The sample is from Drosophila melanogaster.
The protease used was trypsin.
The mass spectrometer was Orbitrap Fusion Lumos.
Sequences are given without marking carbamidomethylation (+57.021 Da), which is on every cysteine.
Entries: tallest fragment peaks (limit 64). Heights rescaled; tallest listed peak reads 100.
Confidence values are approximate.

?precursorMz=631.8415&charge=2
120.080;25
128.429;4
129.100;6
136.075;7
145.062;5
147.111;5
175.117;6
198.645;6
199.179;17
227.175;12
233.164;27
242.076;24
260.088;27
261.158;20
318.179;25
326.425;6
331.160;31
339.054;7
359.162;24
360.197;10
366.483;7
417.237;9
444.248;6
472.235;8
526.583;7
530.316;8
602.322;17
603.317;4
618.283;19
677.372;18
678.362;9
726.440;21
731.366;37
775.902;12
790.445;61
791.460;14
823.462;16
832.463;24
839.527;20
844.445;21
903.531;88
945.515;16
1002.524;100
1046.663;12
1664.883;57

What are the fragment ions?
120.080 = imm F, 175.117 = y1, 233.164 = a2, 261.158 = b2, 318.179 = b3, 360.197 = y3, 618.283 = y5, 731.366 = y6, 844.445 = y7, 1002.524 = y9

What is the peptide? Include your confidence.
FLGTLLEEQGR
Estimated probability: 0.98
Further peaks fit a co-eluting peptide: GSDVIIM[+15.9949]LVGNK/2 at m/z 631.35, with 145.062 = b2, 147.111 = y1, 260.088 = b3, 472.235 = b5, 790.445 = y7, 903.531 = y8